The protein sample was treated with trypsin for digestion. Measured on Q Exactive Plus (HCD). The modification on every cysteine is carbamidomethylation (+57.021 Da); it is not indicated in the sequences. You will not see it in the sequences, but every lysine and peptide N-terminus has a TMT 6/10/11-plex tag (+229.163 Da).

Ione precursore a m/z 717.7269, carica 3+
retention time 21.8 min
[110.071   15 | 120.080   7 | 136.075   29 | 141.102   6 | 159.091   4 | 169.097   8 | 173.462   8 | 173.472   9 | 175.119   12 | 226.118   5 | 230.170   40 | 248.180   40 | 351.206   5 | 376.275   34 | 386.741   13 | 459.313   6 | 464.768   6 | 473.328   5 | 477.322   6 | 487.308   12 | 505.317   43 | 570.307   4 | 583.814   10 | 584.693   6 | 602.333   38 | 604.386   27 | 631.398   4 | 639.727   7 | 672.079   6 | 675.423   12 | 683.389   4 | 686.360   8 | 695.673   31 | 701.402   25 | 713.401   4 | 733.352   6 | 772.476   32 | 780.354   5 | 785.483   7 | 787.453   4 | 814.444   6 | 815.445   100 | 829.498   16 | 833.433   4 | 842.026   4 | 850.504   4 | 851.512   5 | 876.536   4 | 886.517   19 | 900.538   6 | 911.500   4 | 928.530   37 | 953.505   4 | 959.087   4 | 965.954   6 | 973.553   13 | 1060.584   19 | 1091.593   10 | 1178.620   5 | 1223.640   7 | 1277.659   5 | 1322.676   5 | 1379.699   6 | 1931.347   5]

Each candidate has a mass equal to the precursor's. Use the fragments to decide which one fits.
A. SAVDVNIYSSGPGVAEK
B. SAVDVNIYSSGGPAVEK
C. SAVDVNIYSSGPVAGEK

Answer: B (SAVDVNIYSSGGPAVEK). Matched b and y ions: 16 for A, 20 for B and 15 for C.

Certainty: almost certain, 99%
What each peak is: 376.275 y1+, 505.317 y2+, 604.386 y3+, 675.423 y4+, 772.476 y5+, 386.741 y5++, 829.498 y6+, 886.517 y7+, 973.553 y8+, 1060.584 y9+, 1223.640 y10+, 487.308 b3+, 602.333 b4+, 701.402 b5+, 815.445 b6+, 928.530 b7+, 1091.593 b8+, 1178.620 b9+, 1322.676 b11+, 1379.699 b12+, 683.389 b5-H2O+, 911.500 b7-NH3+, 459.313 a3+, 787.453 a6+, 900.538 a7+, 141.102 internal PA-CO, 169.097 internal PA, 226.118 internal GPA, 136.075 Y immonium, 230.170 cleaved tag